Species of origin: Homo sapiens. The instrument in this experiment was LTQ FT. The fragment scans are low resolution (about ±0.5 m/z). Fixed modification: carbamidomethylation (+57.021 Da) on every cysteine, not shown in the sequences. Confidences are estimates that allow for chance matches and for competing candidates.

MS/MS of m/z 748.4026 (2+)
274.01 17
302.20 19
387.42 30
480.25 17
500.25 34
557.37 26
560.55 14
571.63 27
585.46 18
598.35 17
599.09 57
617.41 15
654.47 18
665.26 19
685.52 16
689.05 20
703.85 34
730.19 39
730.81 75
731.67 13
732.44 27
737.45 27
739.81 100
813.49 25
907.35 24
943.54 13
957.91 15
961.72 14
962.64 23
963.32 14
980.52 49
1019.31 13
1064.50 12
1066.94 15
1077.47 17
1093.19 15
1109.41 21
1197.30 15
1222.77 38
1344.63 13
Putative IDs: unknown
Measured neutral mass: 1494.791 Da